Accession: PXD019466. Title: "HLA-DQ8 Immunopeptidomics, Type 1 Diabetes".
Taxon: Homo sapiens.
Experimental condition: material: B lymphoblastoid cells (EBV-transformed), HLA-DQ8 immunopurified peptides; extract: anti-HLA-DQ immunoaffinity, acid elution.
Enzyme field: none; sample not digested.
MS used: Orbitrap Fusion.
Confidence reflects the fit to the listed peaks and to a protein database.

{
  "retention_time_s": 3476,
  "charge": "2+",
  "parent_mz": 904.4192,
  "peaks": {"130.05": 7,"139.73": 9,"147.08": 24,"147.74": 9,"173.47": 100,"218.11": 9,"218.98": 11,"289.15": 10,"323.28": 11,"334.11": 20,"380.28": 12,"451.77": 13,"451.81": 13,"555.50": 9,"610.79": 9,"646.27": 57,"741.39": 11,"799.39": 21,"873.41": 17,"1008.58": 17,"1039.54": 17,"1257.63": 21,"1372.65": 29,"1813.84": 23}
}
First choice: LNEDLRSWTAADM(ox)AAQ (confidence 0.90)
Mods: oxidation on M13
Molecular formula: C75H118N22O28S
Precursor error: +1.8 ppm
Share of listed intensity explained: 28%
Cleavages seen: 6 of 15
Labelled peaks: 147.08 is y1+ +Q | 218.11 is y2+ +A | 289.15 is y3+ +A | 741.39 is b6+ | 1257.63 is b11+ | 1372.65 is b12+ +D | 130.05 is y1-NH3+ | 334.11 is internal ADM(ox)